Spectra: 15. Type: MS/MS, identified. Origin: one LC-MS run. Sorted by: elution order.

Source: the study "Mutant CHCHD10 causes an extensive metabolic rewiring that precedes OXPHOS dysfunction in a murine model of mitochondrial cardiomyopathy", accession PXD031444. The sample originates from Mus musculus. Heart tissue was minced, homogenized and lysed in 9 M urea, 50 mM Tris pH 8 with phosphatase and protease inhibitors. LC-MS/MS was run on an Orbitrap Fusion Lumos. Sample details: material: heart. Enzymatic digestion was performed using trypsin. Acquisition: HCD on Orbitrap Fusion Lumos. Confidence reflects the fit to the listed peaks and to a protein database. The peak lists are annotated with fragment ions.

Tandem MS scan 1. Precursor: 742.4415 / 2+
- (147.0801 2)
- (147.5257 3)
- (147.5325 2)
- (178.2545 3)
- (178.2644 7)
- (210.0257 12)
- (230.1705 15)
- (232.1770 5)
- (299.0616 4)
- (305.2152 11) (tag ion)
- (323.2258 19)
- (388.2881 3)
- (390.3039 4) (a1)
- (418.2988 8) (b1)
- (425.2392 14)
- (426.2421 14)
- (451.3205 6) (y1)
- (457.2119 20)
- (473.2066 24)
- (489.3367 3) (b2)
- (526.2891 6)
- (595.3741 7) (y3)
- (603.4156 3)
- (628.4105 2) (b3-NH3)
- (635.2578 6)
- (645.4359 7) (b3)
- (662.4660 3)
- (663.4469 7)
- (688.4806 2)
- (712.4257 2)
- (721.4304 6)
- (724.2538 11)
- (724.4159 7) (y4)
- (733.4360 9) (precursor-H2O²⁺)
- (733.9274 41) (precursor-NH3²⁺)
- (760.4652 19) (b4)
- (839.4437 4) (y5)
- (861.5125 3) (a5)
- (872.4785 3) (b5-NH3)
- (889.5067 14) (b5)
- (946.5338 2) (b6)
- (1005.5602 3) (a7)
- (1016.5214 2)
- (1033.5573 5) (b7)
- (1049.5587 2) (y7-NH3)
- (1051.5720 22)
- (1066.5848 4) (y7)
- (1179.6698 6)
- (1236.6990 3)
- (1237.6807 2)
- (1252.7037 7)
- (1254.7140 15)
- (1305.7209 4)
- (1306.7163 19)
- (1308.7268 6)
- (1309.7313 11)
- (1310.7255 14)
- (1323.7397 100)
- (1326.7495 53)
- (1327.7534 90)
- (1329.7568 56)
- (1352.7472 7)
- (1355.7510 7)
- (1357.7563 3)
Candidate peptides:
- (+304.21)-IARDEGSK(+304.21), 99%
Molecular formula: C51[13C]14H112N14[15N]4O20 | Bonds covered: 7 of 7 | Neutral mass: 1482.868 Da

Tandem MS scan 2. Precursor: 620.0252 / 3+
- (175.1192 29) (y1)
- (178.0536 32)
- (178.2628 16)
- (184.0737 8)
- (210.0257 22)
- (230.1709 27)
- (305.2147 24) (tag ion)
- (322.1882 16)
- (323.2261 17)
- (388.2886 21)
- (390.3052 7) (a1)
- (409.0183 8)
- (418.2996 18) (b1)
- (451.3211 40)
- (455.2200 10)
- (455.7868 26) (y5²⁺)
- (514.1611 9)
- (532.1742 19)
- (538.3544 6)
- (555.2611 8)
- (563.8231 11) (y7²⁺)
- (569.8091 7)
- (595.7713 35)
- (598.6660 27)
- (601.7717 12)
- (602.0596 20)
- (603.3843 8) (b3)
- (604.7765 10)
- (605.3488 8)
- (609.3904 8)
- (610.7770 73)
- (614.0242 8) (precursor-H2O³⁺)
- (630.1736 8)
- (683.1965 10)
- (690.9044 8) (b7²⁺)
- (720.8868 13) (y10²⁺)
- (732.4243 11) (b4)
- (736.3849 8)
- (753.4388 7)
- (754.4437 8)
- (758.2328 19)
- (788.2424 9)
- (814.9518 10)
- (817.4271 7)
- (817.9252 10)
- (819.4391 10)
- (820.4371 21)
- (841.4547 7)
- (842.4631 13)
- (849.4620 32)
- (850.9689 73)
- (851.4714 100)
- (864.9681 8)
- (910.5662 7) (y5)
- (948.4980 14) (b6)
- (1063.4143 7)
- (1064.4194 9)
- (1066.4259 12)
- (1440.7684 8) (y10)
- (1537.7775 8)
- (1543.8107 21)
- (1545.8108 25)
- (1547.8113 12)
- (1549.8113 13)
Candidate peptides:
- (+304.21)-IGQETDK(+304.21)TTTR, 99%
Molecular formula: C66[13C]14H138N18[15N]4O27 | Bonds covered: 6 of 10 | Neutral mass: 1857.054 Da

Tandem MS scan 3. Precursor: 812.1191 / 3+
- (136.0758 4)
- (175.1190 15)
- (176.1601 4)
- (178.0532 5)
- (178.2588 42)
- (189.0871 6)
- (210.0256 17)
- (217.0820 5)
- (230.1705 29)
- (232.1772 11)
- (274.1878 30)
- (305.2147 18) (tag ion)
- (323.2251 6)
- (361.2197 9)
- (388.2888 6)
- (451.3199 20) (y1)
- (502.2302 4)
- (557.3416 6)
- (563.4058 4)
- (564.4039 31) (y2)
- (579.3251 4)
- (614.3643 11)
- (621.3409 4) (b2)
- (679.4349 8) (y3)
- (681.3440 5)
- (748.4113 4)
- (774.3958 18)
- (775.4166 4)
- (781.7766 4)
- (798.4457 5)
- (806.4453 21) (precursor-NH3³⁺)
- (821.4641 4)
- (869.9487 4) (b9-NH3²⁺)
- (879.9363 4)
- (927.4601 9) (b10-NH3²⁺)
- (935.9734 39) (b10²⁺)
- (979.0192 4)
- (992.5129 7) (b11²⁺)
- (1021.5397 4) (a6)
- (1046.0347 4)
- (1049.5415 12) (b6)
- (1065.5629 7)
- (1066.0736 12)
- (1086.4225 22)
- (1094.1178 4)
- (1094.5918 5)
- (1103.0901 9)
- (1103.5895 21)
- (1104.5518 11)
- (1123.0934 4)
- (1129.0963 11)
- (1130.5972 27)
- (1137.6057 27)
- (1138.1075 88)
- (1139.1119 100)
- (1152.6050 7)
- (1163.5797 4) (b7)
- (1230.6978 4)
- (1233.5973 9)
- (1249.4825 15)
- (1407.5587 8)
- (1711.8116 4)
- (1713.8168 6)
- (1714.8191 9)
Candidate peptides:
- (+304.21)-C(+57.02)REVAENC(+57.02)K(+304.21)DIK(+304.21), 99%
Molecular formula: C84[13C]21H179N23[15N]6O31S2 | Bonds covered: 6 of 11 | Neutral mass: 2433.335 Da

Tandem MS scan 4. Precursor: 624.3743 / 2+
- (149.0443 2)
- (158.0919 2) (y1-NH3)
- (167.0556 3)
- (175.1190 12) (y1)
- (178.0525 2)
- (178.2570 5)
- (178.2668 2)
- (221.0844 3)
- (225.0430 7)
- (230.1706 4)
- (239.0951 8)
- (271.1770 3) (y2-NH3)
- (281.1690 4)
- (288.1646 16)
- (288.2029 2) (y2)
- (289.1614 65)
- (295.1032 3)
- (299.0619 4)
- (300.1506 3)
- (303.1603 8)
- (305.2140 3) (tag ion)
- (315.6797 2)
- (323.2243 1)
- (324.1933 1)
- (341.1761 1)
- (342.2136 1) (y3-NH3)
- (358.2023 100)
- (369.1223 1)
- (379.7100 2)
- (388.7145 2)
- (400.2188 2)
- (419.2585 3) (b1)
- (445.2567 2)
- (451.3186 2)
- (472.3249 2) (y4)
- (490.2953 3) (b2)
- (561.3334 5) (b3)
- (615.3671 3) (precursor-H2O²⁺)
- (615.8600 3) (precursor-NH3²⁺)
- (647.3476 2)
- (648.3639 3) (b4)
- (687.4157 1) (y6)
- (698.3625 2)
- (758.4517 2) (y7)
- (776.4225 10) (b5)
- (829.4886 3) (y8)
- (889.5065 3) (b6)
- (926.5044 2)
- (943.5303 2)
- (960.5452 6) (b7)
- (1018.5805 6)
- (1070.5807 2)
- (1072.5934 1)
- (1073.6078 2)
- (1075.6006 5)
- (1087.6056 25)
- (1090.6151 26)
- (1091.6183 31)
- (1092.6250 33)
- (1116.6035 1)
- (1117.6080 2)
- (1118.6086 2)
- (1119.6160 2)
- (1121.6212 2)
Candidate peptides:
- (+304.21)-NAASQLAIR, 99%
Molecular formula: C47[13C]7H95N15[15N]2O16 | Bonds covered: 8 of 8 | Neutral mass: 1246.734 Da

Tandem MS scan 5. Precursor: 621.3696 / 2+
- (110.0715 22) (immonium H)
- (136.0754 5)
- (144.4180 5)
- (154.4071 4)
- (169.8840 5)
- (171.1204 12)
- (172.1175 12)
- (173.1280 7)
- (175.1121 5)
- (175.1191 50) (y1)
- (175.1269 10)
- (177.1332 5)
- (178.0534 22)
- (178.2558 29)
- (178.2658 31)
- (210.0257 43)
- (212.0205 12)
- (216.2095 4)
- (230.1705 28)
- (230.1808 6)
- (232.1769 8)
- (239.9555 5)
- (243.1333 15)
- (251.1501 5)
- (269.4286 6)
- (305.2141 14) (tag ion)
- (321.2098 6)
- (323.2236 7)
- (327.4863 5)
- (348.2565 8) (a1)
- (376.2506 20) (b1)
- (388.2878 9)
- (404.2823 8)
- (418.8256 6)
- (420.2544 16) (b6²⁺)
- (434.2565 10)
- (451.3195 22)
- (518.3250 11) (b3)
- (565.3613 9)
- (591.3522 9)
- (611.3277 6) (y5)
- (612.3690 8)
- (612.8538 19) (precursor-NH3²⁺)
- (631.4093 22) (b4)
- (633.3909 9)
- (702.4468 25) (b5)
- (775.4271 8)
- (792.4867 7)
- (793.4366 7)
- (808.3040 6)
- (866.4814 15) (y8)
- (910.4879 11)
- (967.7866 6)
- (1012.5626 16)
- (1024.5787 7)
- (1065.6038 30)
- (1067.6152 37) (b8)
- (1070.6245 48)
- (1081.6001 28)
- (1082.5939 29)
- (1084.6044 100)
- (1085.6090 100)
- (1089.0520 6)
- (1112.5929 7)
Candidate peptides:
- (+304.21)-AAALAHLDR, 98%
Molecular formula: C48[13C]7H93N15[15N]2O15 | Bonds covered: 6 of 8 | Neutral mass: 1240.725 Da

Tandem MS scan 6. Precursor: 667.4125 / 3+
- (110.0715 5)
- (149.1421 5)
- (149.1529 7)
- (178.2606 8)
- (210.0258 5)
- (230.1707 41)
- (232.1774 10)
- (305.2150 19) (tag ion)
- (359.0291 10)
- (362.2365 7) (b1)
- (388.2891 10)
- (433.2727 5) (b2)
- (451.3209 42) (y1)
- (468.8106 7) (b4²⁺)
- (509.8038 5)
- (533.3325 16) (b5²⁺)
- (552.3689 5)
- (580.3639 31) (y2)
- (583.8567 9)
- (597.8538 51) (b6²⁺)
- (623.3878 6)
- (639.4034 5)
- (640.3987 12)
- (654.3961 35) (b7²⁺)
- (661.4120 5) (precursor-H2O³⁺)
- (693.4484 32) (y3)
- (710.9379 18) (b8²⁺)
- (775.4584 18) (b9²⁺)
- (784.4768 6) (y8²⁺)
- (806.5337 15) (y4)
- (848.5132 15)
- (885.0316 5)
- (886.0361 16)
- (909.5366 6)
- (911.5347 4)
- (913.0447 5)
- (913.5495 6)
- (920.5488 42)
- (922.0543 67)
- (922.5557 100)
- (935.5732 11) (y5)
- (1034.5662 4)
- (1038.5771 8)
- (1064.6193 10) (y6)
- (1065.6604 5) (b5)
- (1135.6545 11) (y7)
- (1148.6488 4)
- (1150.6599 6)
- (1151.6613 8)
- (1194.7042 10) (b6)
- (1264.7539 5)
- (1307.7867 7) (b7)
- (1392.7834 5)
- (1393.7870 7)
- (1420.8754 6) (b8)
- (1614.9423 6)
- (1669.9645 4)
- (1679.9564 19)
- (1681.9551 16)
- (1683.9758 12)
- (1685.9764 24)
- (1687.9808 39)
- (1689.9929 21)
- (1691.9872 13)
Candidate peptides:
- (+304.21)-GAK(+304.21)AEEILEK(+304.21), 99%
Molecular formula: C71[13C]21H157N15[15N]6O26 | Bonds covered: 9 of 9 | Neutral mass: 1999.216 Da

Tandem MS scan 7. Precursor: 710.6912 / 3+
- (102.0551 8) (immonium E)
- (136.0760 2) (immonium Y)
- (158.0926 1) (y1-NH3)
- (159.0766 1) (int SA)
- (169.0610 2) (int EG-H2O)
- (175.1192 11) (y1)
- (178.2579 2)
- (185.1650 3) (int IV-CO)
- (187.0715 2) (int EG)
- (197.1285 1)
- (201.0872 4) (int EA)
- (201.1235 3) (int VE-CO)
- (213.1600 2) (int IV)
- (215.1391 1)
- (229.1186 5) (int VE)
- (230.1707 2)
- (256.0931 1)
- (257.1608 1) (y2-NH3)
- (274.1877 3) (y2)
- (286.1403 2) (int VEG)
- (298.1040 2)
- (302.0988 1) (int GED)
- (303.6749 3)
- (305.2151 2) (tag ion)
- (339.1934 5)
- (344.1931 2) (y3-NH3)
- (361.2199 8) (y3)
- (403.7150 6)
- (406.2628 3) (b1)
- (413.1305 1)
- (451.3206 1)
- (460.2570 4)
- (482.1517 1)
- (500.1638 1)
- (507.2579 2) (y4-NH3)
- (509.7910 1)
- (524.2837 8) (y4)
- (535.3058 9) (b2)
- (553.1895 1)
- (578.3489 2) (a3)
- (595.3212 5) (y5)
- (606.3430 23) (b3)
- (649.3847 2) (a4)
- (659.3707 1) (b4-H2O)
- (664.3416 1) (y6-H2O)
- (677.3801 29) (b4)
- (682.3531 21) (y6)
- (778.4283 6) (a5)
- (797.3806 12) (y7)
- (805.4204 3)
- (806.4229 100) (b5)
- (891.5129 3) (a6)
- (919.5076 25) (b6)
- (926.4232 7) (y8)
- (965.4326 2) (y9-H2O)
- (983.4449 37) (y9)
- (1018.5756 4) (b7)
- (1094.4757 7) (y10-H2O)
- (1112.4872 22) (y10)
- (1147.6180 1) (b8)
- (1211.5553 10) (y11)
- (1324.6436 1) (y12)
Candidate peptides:
- (+304.21)-TEAAEIVEGEDSAYSVR, 99%
Molecular formula: C84[13C]7H145N21[15N]2O35 | Bonds covered: 16 of 16 | Neutral mass: 2129.052 Da

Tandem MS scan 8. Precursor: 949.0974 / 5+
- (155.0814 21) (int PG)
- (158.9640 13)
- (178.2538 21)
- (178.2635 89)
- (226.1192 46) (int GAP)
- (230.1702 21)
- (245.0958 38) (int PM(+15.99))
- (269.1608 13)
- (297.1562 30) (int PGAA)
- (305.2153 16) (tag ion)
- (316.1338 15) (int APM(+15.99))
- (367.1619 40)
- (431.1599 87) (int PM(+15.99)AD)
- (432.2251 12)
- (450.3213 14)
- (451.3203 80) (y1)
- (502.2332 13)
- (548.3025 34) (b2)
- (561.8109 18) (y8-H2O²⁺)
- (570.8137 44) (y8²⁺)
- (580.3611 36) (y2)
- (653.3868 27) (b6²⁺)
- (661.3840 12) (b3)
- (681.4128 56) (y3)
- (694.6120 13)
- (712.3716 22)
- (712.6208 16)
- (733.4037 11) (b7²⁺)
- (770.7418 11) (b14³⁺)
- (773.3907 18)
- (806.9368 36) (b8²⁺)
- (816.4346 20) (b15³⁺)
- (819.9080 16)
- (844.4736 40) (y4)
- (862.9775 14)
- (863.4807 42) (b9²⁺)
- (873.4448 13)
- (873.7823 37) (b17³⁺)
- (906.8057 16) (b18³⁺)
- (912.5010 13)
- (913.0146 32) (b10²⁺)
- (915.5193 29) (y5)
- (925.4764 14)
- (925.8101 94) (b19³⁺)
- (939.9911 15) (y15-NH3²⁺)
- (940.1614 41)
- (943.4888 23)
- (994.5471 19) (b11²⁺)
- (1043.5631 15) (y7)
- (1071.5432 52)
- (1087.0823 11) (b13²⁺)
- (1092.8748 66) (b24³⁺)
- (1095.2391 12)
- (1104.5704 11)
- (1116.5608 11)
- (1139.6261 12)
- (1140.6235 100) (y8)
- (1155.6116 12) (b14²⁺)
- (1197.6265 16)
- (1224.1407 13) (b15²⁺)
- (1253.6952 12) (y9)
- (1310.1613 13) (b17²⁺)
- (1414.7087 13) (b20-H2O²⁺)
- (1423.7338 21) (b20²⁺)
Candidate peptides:
- (+304.21)-QDLPK(+304.21)DC(+57.02)FIVYQGHHGDVGAPM(+15.99)ADVILPGAAYTEK(+304.21), 99%
Molecular formula: C194[13C]21H333N47[15N]6O62S2 | Bonds covered: 24 of 34 | Neutral mass: 4740.451 Da

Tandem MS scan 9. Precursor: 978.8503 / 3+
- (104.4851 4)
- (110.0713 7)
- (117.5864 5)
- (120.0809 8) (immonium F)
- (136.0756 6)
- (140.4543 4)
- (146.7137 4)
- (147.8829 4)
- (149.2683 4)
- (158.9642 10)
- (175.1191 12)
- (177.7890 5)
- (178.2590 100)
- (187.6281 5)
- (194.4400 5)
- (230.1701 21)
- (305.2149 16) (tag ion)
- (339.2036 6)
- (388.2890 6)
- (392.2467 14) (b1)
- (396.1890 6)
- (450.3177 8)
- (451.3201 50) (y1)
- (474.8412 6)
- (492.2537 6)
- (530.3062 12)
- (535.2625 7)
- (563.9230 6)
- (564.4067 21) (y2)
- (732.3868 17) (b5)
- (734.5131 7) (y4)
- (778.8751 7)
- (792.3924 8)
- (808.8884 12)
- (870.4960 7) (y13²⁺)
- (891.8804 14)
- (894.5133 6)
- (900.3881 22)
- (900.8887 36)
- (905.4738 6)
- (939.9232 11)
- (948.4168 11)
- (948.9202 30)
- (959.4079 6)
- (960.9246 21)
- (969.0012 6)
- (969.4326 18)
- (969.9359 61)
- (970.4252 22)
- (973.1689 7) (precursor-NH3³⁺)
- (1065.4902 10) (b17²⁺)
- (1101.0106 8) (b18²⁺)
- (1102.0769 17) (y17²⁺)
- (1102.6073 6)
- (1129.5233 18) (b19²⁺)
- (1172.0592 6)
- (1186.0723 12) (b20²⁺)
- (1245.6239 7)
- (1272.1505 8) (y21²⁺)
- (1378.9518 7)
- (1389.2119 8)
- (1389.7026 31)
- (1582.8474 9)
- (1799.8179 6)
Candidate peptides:
- (+304.21)-SGPADSFNDRVFASEMNAGIIK(+304.21), 90%
Molecular formula: C116[13C]14H206N30[15N]4O40S | Bonds covered: 8 of 21 | Neutral mass: 2933.529 Da

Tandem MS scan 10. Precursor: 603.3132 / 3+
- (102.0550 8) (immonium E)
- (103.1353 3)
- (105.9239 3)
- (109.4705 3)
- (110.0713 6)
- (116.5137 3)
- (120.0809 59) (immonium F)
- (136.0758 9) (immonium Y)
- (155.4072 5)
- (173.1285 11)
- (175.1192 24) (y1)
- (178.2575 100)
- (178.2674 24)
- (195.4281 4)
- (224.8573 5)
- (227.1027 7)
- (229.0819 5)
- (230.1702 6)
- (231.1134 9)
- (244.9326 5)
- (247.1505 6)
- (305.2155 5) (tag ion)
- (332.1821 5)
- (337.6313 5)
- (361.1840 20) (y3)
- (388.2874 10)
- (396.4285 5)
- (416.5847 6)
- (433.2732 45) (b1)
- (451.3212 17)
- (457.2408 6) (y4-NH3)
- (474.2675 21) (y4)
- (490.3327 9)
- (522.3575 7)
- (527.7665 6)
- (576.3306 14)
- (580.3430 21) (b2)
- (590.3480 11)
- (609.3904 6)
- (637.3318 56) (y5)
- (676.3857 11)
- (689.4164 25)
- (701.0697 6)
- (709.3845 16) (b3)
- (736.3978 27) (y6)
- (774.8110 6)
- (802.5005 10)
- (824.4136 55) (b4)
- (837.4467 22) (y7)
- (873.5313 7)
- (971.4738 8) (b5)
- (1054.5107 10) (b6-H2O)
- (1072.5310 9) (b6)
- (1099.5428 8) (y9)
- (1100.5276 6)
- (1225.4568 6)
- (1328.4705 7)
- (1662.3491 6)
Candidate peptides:
- (+304.21)-QFEDFTVYLGER, 99%
Molecular formula: C77[13C]7H123N17[15N]2O25 | Bonds covered: 10 of 11 | Neutral mass: 1806.918 Da

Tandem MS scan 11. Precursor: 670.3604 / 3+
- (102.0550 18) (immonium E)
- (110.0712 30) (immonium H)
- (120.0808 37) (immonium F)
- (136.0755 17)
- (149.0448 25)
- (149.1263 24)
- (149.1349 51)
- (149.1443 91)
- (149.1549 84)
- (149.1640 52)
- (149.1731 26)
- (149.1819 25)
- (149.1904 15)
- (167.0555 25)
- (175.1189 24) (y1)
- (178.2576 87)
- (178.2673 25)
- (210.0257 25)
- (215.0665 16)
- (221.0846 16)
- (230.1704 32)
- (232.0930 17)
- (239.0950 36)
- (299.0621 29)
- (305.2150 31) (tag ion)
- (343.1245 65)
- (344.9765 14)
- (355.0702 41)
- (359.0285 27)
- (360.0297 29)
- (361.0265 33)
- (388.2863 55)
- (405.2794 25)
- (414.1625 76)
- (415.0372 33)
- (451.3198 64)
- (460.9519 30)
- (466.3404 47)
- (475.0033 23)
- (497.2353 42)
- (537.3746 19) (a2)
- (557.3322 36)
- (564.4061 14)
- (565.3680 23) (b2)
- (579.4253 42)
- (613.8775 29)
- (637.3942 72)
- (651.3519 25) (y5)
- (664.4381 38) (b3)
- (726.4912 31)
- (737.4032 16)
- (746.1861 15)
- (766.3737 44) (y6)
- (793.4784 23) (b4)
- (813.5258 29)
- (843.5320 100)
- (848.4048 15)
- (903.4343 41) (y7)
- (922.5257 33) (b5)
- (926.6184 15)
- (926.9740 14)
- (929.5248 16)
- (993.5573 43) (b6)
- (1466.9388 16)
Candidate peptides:
- (+304.21)-LFVEEAIHDEFVTR, 99%
Molecular formula: C86[13C]7H142N20[15N]2O27 | Bonds covered: 9 of 13 | Neutral mass: 2008.059 Da

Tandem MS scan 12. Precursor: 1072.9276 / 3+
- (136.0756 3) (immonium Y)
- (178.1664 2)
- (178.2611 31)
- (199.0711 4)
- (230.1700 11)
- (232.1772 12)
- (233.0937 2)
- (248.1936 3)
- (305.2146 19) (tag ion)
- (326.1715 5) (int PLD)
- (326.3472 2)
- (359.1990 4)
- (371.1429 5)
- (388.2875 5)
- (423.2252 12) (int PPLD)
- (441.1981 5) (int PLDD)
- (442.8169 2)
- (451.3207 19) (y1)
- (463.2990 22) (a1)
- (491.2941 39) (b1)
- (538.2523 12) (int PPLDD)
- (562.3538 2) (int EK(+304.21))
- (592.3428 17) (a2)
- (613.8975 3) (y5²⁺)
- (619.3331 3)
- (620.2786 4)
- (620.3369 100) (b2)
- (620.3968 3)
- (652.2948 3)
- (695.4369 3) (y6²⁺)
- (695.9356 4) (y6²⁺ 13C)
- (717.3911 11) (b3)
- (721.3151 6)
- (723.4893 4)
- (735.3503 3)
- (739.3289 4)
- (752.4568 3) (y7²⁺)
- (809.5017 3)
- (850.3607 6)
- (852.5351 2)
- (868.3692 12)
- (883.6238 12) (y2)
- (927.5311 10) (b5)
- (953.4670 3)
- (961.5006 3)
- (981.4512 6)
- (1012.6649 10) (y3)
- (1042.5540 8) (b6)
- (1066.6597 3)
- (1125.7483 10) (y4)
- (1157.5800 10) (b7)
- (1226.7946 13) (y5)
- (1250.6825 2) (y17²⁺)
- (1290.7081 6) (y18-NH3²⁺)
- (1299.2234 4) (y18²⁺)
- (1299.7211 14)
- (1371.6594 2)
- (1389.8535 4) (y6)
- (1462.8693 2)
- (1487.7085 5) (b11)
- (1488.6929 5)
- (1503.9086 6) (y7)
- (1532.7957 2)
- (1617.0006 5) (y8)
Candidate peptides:
- (+304.21)-WEPPLDDGGSEIINYTLEK(+304.21)K(+304.21), 99%
Molecular formula: C128[13C]21H233N27[15N]6O44 | Bonds covered: 15 of 19 | Neutral mass: 3215.761 Da

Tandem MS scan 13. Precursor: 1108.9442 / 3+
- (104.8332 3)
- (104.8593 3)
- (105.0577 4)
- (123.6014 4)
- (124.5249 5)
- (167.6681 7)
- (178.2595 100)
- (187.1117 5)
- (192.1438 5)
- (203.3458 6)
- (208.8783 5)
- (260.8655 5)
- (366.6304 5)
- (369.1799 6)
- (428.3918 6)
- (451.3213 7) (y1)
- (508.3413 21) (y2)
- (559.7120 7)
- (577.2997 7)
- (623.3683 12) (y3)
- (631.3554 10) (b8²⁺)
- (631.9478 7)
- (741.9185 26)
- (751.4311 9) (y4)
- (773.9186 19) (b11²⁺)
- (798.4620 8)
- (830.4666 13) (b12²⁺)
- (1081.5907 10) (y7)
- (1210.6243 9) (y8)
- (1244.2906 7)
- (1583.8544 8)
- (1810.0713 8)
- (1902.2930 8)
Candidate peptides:
- (+304.21)-RVQQM(+15.99)IGQIDGLITQLETTQQDGK(+304.21), 90%
Molecular formula: C129[13C]14H244N36[15N]4O47S | Bonds covered: 9 of 23 | Neutral mass: 3323.811 Da

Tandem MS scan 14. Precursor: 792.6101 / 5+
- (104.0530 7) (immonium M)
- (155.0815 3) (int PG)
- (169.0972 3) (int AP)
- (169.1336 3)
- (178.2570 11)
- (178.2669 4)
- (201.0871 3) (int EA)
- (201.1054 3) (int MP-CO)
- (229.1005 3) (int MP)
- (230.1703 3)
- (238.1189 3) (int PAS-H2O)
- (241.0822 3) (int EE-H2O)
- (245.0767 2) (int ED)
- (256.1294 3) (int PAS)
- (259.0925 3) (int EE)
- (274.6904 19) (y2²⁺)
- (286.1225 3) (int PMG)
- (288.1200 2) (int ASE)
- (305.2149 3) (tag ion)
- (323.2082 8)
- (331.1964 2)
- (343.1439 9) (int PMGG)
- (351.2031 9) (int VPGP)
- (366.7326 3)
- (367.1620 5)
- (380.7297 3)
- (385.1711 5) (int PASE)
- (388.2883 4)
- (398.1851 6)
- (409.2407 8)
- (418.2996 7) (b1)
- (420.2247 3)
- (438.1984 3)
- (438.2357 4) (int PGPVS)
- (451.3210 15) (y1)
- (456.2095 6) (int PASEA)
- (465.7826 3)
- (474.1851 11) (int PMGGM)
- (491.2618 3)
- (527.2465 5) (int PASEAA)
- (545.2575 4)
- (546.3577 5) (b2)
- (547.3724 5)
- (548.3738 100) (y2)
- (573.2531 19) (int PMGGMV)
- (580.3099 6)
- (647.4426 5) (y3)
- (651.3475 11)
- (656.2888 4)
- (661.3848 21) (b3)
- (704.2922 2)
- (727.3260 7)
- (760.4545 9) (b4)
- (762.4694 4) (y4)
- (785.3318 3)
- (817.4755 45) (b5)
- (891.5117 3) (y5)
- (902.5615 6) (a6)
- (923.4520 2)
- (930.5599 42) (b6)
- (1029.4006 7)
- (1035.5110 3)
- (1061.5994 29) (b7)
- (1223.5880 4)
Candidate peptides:
- (+304.21)-IQDVGLMPMGGMVPGPVSAAAPASEAAEEEDVPK(+304.21), 90%
Molecular formula: C159[13C]14H282N38[15N]4O56S3 | Bonds covered: 12 of 33 | Neutral mass: 3958.014 Da

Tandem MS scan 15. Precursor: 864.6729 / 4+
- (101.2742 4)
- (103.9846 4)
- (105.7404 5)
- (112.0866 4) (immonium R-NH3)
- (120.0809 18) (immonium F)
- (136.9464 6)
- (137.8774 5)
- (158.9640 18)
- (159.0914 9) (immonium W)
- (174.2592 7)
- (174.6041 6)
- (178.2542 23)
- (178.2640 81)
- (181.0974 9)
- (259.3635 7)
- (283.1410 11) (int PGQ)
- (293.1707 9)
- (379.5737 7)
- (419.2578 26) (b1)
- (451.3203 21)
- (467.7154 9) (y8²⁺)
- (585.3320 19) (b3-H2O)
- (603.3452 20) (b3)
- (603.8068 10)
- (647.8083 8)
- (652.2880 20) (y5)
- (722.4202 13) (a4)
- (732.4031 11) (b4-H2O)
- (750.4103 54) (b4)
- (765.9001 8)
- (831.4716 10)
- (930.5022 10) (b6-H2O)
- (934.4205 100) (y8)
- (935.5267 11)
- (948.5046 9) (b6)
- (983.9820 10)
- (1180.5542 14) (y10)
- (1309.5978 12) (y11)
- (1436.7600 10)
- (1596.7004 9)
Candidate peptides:
- (+304.21)-NPSFPTVGAGSEDWVNAIEFVPGQPYC(+57.02)GR, 90%
Molecular formula: C149[13C]7H228N38[15N]2O47S | Bonds covered: 8 of 28 | Neutral mass: 3454.662 Da